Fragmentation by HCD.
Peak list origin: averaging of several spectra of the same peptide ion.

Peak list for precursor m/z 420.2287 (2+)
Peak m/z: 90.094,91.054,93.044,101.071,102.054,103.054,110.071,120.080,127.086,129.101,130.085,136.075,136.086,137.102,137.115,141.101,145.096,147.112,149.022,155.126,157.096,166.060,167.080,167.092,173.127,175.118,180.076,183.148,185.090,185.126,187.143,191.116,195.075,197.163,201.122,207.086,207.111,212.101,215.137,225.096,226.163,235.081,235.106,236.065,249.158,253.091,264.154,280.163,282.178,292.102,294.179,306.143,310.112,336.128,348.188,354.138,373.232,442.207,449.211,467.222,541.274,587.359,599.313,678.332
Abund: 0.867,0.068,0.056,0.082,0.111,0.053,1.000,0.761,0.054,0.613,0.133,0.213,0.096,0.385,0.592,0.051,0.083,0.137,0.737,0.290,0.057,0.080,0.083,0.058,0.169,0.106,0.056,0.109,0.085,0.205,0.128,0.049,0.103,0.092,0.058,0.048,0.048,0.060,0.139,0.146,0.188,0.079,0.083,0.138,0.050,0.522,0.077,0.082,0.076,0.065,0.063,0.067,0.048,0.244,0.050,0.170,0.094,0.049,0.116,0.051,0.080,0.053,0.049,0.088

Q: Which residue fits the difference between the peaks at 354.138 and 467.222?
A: The step is 113.084; leucine or isoleucine (L/I) has residue mass 113.084 and matches it.

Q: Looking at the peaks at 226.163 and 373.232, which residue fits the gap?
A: A difference of 147.069 is observed; it matches phenylalanine (F), residue mass 147.068.

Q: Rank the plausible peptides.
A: DHTLFAK[Label:13C(6)15N(2)]
Assignment confidence: 99%
Lower-ranked matches: nothing close

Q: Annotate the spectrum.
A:
y1	155.126
y2	226.163
y3	373.232
y5	587.359
b2	253.091
b3	354.138
b4	467.222
y1-H2O	137.115
b2-H2O	235.081
b3-H2O	336.128
b4-H2O	449.211
a2	225.096
immonium H	110.071
immonium F	120.080

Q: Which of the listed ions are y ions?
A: y1, y2, y3 and y5.

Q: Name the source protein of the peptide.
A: Large ribosomal subunit protein bL27 (rpmA, P0A7L8), residues 56 to 62.

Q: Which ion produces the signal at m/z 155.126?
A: mz=155.126; ion=y1; description=the last residue (K), charge 1+

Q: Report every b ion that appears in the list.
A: b2, b3 and b4.